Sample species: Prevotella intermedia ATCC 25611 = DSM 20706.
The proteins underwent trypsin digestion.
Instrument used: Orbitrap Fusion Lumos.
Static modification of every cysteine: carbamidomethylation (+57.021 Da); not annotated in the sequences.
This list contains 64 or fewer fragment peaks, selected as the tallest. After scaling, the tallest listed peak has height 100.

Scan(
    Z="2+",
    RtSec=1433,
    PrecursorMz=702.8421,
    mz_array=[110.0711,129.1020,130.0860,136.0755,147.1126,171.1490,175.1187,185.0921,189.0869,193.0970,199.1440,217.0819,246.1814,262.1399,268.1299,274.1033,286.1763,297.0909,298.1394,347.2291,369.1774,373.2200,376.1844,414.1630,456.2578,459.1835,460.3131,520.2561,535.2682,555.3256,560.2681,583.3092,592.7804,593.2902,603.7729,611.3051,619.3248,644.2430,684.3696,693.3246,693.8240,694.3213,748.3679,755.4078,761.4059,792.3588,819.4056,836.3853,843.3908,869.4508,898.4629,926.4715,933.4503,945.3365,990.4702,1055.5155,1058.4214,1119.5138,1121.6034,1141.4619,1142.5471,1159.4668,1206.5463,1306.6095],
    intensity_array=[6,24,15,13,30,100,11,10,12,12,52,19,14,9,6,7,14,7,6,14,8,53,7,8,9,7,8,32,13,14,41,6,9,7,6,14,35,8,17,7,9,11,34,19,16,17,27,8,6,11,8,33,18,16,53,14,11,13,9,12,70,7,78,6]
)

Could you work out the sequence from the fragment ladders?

Given a precursor m/z of 702.8421 and a charge of 2+, the neutral mass equals 1403.670 Da.

Starting from water plus a proton (19.018), the y series reads from the C-terminus:
y1 175.1187: +156.1009 = R
y3 373.2200: +198.1013 = a gap (could be P + T, in either order)
y4 520.2561: +147.0361 = M(+15.99)
y5 619.3248: +99.0687 = V
y6 748.3679: +129.0431 = E
y7 819.4056: +71.0377 = A
y8 933.4503: +114.0447 = N
y9 990.4702: +57.0199 = G
y10 1119.5138: +129.0436 = E
y11 1206.5463: +87.0325 = S
End of the y ladder to MH+: 198.13 = tentatively V + V

b ladder (N-terminus first), start = proton (1.007):
b2 199.1440: +198.1367 = tentatively V + V
b3 286.1763: +87.0323 = S

So far the sequence reads [198.1367 Da]SEGNAEVM(+15.99)[198.1013 Da]R, with masses in place of the unread parts.

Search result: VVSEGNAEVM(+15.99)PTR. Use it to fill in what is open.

- VV: calculated 198.137, observed 198.1367
- PT: calculated 198.100, observed 198.1013
Calculated mass 1403.671 Da; observed 1403.670 Da.

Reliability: 0.99
Labelled peaks: a2 171.1490; y1 175.1187; internal-SE-CO 189.0869; b2 199.1440; internal-SE 217.0819; internal-SEG 274.1033; b3 286.1763; y3 373.2200; y4-CH4SO 456.2578; y4 520.2561; y5-CH4SO 555.3256; y11 2+ 603.7729; y5 619.3248; y6-CH4SO 684.3696; y6 748.3679; y7-CH4SO 755.4078; y7 819.4056; y8-CH4SO 869.4508; y9-CH4SO 926.4715; y8 933.4503; y9 990.4702; y10-CH4SO 1055.5155; y10 1119.5138; y11-CH4SO 1142.5471; y11 1206.5463
Likely interfering peptide: GYDGNHGEDITVK (2+), giving y1 147.1126; y2 246.1814; y3 347.2291; y4 460.3131; b6 644.2430; y7 761.4059; y8 898.4629; b9 945.3365; b10 1058.4214; b11 1159.4668